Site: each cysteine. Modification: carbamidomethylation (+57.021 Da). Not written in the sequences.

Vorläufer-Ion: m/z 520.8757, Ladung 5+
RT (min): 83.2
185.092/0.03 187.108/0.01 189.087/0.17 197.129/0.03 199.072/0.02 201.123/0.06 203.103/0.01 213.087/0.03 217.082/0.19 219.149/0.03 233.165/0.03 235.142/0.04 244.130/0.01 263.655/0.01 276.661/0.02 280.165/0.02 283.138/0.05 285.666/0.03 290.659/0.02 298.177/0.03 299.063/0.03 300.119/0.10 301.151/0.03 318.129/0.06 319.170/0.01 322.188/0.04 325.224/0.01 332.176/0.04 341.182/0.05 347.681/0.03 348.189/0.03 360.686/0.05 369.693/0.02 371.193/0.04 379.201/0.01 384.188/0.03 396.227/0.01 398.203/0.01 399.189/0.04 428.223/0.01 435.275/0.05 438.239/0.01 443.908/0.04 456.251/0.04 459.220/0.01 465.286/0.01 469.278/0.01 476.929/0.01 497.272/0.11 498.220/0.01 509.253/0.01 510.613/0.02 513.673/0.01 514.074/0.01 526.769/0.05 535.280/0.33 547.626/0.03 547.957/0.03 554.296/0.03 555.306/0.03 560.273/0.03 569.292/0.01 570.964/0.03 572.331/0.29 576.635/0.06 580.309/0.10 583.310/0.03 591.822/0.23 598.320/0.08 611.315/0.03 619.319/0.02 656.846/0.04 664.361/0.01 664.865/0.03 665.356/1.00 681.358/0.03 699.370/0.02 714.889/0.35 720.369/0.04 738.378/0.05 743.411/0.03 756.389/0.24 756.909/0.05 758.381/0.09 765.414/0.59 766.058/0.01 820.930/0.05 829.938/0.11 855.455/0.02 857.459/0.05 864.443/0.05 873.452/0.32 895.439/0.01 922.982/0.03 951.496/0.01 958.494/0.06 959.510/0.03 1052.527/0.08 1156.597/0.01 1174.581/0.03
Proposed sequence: N[+0.9840]GKPVTTGVSETVFLPREDHLFR
Probability correct: 0.99
Precursor error: +1.0 ppm | Intensity explained: 79% | Source protein: HLA class II histocompatibility antigen, DR alpha chain (HLA-DRA, P01903) | Residues: 149-171 | Neutral mass: 2599.342 Da
Peak labels: 665.36 -> y10++ | 765.41 -> y12++ | 714.89 -> y11++ | 535.28 -> y8++ | 873.45 -> y14++ | 572.33 -> y4 | 756.39 -> b8 | 591.82 -> y9++ | 217.08 -> int SE | 189.09 -> int SE-CO | 829.94 -> y13++ | 497.27 -> b5 | 300.12 -> int SET-H2O | 580.31 -> b6-H2O | 598.32 -> b6 | 318.13 -> int SET | 201.12 -> int VT | 864.44 -> y14-H2O++ | 341.18 -> b7-H2O++ | 738.38 -> b8-H2O | 283.14 -> b3-H2O | 435.28 -> y3 | 820.93 -> y13-H2O++ | 526.77 -> y8-NH3++ | 656.85 -> y10-NH3++ | 322.19 -> y2 | 443.91 -> y10+++ | 298.18 -> int PVT | 681.36 -> b7-H2O | 583.31 -> y9-NH3++ | 185.09 -> int TT-H2O | 348.19 -> int TVF | 197.13 -> int PV | 922.98 -> y15++ | 301.15 -> b3 | 555.31 -> y4-NH3 | 369.69 -> b8-H2O++ | 510.61 -> y12+++ | 855.46 -> b9 | 199.07 -> int SE-H2O | 280.17 -> int PVT-H2O | 699.37 -> b7 | 290.66 -> b6-H2O++ | 203.10 -> int TT | 469.28 -> a5 | 187.11 -> int VS | 325.22 -> int KPV | 951.50 -> y16++ | 476.93 -> y11+++ | 398.20 -> b4 | 244.13 -> int GVS

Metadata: The material is from Homo sapiens. The study asks which proteins human primary monocyte-derived macrophages secrete in extracellular vesicles during influenza A virus infection. Vesicles were isolated from macrophage culture supernatants and analysed by LC-MS/MS. Extracellular vesicles isolated from macrophage culture supernatants, digested and analysed by LC-MS/MS on a Q Exactive. Sample details: material: extracellular vesicles from monocyte-derived macrophages. For digestion, trypsin was used. The technique used to fragment the peptides was HCD.